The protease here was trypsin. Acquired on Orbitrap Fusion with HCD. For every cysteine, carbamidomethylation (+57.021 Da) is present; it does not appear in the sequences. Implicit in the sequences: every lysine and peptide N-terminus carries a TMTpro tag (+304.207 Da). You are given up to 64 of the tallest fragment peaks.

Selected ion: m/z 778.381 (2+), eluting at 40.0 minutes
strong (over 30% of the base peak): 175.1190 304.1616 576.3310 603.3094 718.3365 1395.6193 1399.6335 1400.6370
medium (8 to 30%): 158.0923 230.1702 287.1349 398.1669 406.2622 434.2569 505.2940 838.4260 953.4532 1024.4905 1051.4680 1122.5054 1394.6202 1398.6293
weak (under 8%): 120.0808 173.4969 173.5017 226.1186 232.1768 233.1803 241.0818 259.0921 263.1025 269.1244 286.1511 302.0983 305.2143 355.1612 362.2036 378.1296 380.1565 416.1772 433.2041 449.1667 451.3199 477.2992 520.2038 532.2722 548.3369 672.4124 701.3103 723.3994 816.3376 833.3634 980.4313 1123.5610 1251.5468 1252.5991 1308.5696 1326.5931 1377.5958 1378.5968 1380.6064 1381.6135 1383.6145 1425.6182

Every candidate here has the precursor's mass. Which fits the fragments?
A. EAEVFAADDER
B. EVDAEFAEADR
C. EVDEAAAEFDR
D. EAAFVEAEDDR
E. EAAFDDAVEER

Answer: E

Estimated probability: 0.99
Peaks accounted for: 175.1190 y1, 304.1616 y2, 433.2041 y3, 532.2722 y4, 603.3094 y5, 718.3365 y6, 833.3634 y7, 980.4313 y8, 1051.4680 y9, 1122.5054 y10, 434.2569 b1, 505.2940 b2, 576.3310 b3, 723.3994 b4, 838.4260 b5, 953.4532 b6, 1024.4905 b7, 1123.5610 b8, 1252.5991 b9, 158.0923 y1-NH3, 286.1511 y2-H2O, 287.1349 y2-NH3, 416.1772 y3-NH3, 701.3103 y6-NH3, 816.3376 y7-NH3, 406.2622 a1, 477.2992 a2, 548.3369 a3, 241.0818 internal-EE-H2O, 259.0921 internal-EE, 263.1025 internal-FD, 302.0983 internal-DDA, 378.1296 internal-FDD, 449.1667 internal-AFDD, 120.0808 imm(F), 305.2143 tag ion